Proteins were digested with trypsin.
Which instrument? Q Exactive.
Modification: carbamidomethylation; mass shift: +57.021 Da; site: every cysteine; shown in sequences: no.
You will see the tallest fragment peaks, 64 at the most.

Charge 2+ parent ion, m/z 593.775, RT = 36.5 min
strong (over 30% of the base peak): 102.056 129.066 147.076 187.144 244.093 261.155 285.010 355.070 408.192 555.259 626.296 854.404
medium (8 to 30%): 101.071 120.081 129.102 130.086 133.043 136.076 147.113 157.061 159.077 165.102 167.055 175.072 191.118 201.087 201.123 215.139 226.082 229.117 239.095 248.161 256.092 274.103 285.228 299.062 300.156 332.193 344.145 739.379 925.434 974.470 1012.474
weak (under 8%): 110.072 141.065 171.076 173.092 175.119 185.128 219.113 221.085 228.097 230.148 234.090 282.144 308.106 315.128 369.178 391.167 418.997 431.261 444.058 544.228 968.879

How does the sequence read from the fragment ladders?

From precursor m/z 593.775 and charge 2+, the neutral mass comes to 1185.535 Da.

Starting from water plus a proton (19.018), the y series reads from the C-terminus:
y1 147.113: +128.095 = K
y2 248.161: +101.048 = T
y3 408.192: +160.031 = C(+57.02)
y4 555.259: +147.067 = F
y5 626.296: +71.037 = A
y6 739.379: +113.083 = L/I
y7 854.404: +115.025 = D
y8 925.434: +71.030 = A
y9 1012.474: +87.040 = S
MH+ - last y ion: 174.07 = tentatively S + S

Combined: <174.07>SADLAFCTK. These steps give only the mass of each gap. Leu and Ile weigh the same, so both are written L.

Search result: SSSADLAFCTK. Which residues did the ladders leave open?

174.07: SS, 174.064 by calculation
Peptide mass: 1185.534 Da (calculated).

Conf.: 99%
What each peak is: y3 408.192 | y4 555.259 | y5 626.296 | a2 147.076 | b3-18 244.093 | y7 854.404 | y1-18 129.102 | internal ADL 300.156 | b2-18 157.061 | y6 739.379 | y2 248.161 | b2 175.072 | internal SAD 274.103 | imm(F) 120.081 | imm(C(cam)) 133.043 | y1 147.113 | y9 1012.474 | internal SAD-18 256.092 | y1-17 130.086 | y8 925.434 | b4-18 315.128 | y3-17 391.167 | y2-18 230.148